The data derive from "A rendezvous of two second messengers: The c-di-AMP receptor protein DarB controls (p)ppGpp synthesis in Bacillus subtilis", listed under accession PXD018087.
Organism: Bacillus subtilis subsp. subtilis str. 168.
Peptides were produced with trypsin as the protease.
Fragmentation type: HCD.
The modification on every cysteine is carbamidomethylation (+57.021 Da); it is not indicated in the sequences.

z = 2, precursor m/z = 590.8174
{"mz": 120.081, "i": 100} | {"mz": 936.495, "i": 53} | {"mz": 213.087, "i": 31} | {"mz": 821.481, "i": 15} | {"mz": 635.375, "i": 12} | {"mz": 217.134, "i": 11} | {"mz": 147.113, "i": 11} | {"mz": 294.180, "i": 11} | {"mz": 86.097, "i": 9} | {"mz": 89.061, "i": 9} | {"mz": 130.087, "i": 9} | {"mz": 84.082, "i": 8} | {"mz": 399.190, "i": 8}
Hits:
  FPDSVVELFK (near certain, 99%)
PTMs: none | Chemical formula: C57H85N11O16 | Calculated mass: 1179.6176 Da | Share of listed intensity explained: 97% | Cleavages seen: 5 of 9 | From protein: Pyruvate carboxylase (pyc, Q9KWU4) | Organism: Bacillus subtilis | Precursor neutral mass: 1179.620 Da | Peptide ends: one end was not made by the enzyme
What each peak is:
84.082,imm K-17
86.097,imm L/I
120.081,imm F
130.087,y1-17
147.113,y1
213.087,PD internal
217.134,a2
294.180,y2
399.190,PDSV internal
635.375,y5
821.481,y7
936.495,y8